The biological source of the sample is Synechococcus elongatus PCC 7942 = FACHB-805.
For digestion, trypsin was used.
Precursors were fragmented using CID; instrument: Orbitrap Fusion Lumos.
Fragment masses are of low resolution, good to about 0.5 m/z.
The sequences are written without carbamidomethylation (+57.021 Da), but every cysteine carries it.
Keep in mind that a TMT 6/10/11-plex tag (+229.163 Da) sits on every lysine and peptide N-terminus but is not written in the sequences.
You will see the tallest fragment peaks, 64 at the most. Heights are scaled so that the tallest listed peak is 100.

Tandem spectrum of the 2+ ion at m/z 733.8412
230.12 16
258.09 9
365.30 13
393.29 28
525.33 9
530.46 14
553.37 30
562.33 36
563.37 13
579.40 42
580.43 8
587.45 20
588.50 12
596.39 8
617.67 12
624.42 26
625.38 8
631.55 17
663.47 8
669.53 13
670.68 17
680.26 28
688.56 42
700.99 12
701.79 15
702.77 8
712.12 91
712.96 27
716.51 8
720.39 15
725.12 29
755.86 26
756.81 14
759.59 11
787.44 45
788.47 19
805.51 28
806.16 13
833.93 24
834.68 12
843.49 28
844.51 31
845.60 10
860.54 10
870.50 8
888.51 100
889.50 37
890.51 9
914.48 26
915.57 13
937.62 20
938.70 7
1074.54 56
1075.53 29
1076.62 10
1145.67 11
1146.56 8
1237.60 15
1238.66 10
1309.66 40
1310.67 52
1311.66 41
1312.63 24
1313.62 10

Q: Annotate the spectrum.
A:
579.40 → y4
680.26 → y5
843.49 → y6
914.48 → y7
1074.54 → y8
393.29 → b1
553.37 → b2
624.42 → b3
787.44 → b4
888.51 → b5
1145.67 → b7
562.33 → y4-17
663.47 → y5-17
870.50 → b5-18
365.30 → a1
525.33 → a2
596.39 → a3
860.54 → a5
725.12 → parent-18^2
563.37 → y4-17 M+1
580.43 → y4 M+1
625.38 → b3 M+1
788.47 → b4 M+1
889.50 → b5 M+1
915.57 → y7 M+1
1075.53 → y8 M+1
1146.56 → b7 M+1

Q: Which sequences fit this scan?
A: YCAYTPCFR
Estimated probability: 99%
Other possibilities: none close

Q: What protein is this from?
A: Serine--tRNA ligase (serS, Q8GMR7), residues 257 to 265 (shared; other genes: 1).